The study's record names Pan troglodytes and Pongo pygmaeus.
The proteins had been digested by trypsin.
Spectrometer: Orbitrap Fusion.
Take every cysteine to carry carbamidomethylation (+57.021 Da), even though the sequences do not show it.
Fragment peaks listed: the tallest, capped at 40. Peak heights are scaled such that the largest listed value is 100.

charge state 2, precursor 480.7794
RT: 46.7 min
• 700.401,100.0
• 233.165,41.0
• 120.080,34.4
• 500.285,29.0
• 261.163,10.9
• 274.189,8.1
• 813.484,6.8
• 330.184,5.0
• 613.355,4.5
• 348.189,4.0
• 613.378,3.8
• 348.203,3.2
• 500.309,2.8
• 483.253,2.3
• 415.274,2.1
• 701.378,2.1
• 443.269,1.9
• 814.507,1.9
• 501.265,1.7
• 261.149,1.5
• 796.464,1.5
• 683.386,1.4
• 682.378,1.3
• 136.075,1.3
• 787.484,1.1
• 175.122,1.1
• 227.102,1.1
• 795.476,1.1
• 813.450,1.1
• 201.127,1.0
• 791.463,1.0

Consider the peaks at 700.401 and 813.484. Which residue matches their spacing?
A difference of 113.083 is observed; it matches leucine or isoleucine (L/I), residue mass 113.084.

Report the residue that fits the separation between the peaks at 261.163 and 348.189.
Subtraction gives 87.026, which matches the residue mass of serine (S) (87.032).

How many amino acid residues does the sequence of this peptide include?
Peptide length = 8 residues.

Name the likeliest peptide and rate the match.
FLSLPEVR
Estimated confidence: confident, 99%

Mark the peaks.
700.40 -> y6, 233.17 -> a2, 120.08 -> immonium F, 500.29 -> y4, 261.16 -> b2, 274.19 -> y2, 813.48 -> y7, 330.18 -> b3-H2O, 348.19 -> b3, 613.38 -> y5, 483.25 -> y4-NH3, 443.27 -> b4-H2O, 796.46 -> y7-NH3, 683.39 -> y6-NH3, 682.38 -> y6-H2O, 175.12 -> y1, 227.10 -> internal PE, 795.48 -> y7-H2O

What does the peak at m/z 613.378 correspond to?
m/z 613.378 = y5; the last 5 residues (LPEVR), charge 1+.

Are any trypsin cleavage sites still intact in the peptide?
It has none.

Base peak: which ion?
The peak at m/z 700.401 belongs to y6, i.e. the last 6 residues (SLPEVR), charge 1+.